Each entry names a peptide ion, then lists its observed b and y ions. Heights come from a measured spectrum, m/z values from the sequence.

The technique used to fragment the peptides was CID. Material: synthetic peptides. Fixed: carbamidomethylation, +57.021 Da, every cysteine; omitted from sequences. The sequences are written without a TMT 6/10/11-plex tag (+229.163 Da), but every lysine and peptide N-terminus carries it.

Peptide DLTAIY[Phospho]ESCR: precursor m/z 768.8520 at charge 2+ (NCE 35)
335.150, 180 <y2>; 345.197, 849 <b1>;
422.182, 500 <y3>; 454.173, 10 <y6^2>;
458.281, 559 <b2>; 489.691, 100 <y7^2>;
540.215, 100 <y8^2>; 551.224, 150 <y4>;
559.329, 639 <b3>; 596.757, 60 <y9^2>;
630.366, 639 <b4>; 743.450, 999 <b5>;
794.254, 529 <y5>; 907.338, 390 <y6>;
978.375, 679 <y7>; 986.480, 200 <b6>;
1079.423, 759 <y8>; 1115.522, 480 <b7>;
1192.507, 689 <y9>; 1202.554, 30 <b8>;
1362.585, 180 <b9>

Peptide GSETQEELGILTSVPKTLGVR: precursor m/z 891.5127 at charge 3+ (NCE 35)
331.209, 20 <y3>; 374.224, 30 <b2>;
444.293, 20 <y4>; 500.329, 190 <y7^2>;
503.266, 140 <b3>; 545.341, 40 <y5>;
549.863, 50 <y8^2>; 593.379, 80 <y9^2>;
604.314, 100 <b4>; 643.903, 200 <y10^2>;
700.445, 310 <y11^2>; 732.373, 190 <b5>;
756.987, 130 <y12^2>; 785.498, 150 <y13^2>;
842.040, 290 <y14^2>; 861.415, 220 <b6>;
902.598, 20 <y6>; 906.561, 100 <y15^2>;
971.083, 50 <y16^2>; 990.458, 420 <b7>;
999.651, 999 <y7>; 1035.112, 40 <y17^2>;
1064.599, 40 <b16^2>; 1085.636, 170 <y18^2>;
1098.720, 160 <y8>; 1103.542, 170 <b8>;
1115.123, 20 <b17^2>; 1150.157, 30 <y19^2>;
1160.563, 609 <b9>; 1171.665, 60 <b18^2>;
1185.752, 280 <y9>; 1193.673, 30 <y20^2>;
1200.175, 50 <b19^2>; 1249.710, 350 <b20^2>;
1273.647, 250 <b10>; 1286.799, 470 <y10>;
1386.731, 90 <b11>; 1399.883, 230 <y11>;
1487.779, 30 <b12>; 1512.968, 20 <y12>;
1569.989, 60 <y13>; 1574.811, 10 <b13>;
1673.880, 10 <b14>; 1683.073, 10 <y14>

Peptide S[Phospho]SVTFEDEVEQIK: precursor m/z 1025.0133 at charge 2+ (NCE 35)
376.276, 539 <y1>; 397.169, 110 <b1>;
484.201, 30 <b2>; 487.790, 20 <y6^2>;
489.360, 180 <y2>; 545.303, 30 <y7^2>;
583.269, 130 <b3>; 617.418, 330 <y3>;
683.359, 50 <y9^2>; 684.317, 40 <b4>;
733.882, 100 <y10^2>; 746.461, 310 <y4>;
783.417, 50 <y11^2>; 826.933, 70 <y12^2>;
831.385, 100 <b5>; 845.529, 270 <y5>;
960.428, 470 <b6>; 974.572, 999 <y6>;
1075.455, 340 <b7>; 1089.599, 380 <y7>;
1204.497, 140 <b8>; 1218.641, 240 <y8>;
1303.566, 130 <b9>; 1365.710, 280 <y9>;
1432.608, 100 <b10>; 1466.758, 330 <y10>;
1560.667, 80 <b11>; 1565.826, 90 <y11>;
1652.858, 190 <y12>; 1673.751, 190 <b12>

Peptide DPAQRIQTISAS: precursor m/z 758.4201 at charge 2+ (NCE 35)
345.197, 779 <b1>; 442.250, 10 <b2>;
455.769, 20 <b6^2>; 513.287, 60 <b3>;
519.798, 90 <b7^2>; 570.322, 130 <b8^2>;
606.309, 40 <y6>; 626.864, 460 <b9^2>;
641.346, 50 <b4>; 670.380, 290 <b10^2>;
705.899, 729 <b11^2>; 719.393, 20 <y7>;
797.447, 30 <b5>; 875.495, 30 <y8>;
910.531, 20 <b6>; 1003.553, 20 <y9>;
1038.589, 40 <b7>; 1074.590, 20 <y10>;
1139.637, 10 <b8>; 1171.643, 999 <y11>;
1252.721, 20 <b9>

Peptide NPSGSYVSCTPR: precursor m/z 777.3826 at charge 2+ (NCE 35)
272.172, 30 <y2>; 344.213, 529 <b1>;
373.219, 20 <y3>; 441.266, 20 <b2>;
528.298, 60 <b3>; 533.250, 30 <y4>;
585.319, 40 <b4>; 605.780, 60 <y11^2>;
620.282, 100 <y5>; 672.351, 70 <b5>;
719.350, 80 <y6>; 835.415, 120 <b6>;
882.414, 60 <y7>; 934.483, 150 <b7>;
969.446, 40 <y8>; 1021.515, 70 <b8>;
1026.467, 110 <y9>; 1113.499, 50 <y10>;
1181.546, 40 <b9>; 1210.552, 999 <y11>;
1282.594, 110 <b10>; 1379.646, 60 <b11>

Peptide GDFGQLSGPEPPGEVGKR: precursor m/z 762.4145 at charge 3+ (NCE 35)
344.737, 80 <y4^2>; 402.219, 90 <b2>;
437.769, 30 <y6^2>; 486.295, 60 <y7^2>;
534.822, 999 <y8^2>; 549.287, 30 <b3>;
589.398, 10 <y3>; 606.308, 30 <b4>;
647.869, 140 <y10^2>; 676.380, 110 <y11^2>;
688.467, 30 <y4>; 719.896, 70 <y12^2>;
734.367, 130 <b5>; 776.438, 30 <y13^2>;
840.468, 10 <y14^2>; 847.451, 90 <b6>;
868.978, 50 <y15^2>; 874.531, 30 <y6>;
934.483, 110 <b7>; 942.512, 210 <y16^2>;
971.584, 749 <y7>; 991.505, 80 <b8>;
1000.026, 20 <y17^2>; 1056.062, 100 <b17^2>;
1068.636, 160 <y8>; 1217.600, 400 <b10>;
1294.732, 20 <y10>; 1351.753, 20 <y11>;
1438.785, 10 <y12>; 1597.770, 20 <b14>